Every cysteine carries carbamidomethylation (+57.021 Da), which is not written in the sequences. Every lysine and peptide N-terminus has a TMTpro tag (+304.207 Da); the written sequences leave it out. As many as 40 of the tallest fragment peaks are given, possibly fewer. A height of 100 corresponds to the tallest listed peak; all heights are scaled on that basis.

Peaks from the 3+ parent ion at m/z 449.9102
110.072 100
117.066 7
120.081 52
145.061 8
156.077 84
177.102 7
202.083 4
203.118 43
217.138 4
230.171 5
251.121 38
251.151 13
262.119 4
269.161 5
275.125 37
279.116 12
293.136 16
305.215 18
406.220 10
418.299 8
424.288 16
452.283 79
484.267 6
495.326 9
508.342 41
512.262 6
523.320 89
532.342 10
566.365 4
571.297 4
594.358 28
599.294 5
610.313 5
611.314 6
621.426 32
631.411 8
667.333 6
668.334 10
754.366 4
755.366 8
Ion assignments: 156.08 [y(1)] | 293.14 [y(2)] | 406.22 [y(3)] | 610.31 [y(5)] | 667.33 [y(6)] | 754.37 [y(7)] | 452.28 [b(1)] | 523.32 [b(2)] | 594.36 [b(3)] | 275.13 [y(2)-H2O] | 424.29 [a(1)] | 495.33 [a(2)] | 566.37 [a(3)] | 117.07 [internal-SG-CO] | 145.06 [internal-SG] | 202.08 [internal-SGG] | 251.15 [internal-LH] | 262.12 [internal-GGF] | 110.07 [immonium H] | 120.08 [immonium F] | 305.22 [cleaved tag]
Peptide: FAASGGFLHH (very high, 99%)
Mass error: +2.3 ppm
Intensity explained: 70%
Protein match: Polymerase delta-interacting protein 3 (POLDIP3, Q9BY77)
Species: Homo sapiens
Peptide ends: one end was not made by the enzyme
Order not fixed by the main ion series: G6-F7

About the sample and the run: In terms of species, the sample is from Homo sapiens. Conditions of this sample: material: cells; health: childhood B cell precursor acute lymphoblastic leukemia; extract: soluble protein after heat treatment; fraction: 55. Digestion enzyme: trypsin. Run on Q Exactive HF, fragmented with HCD.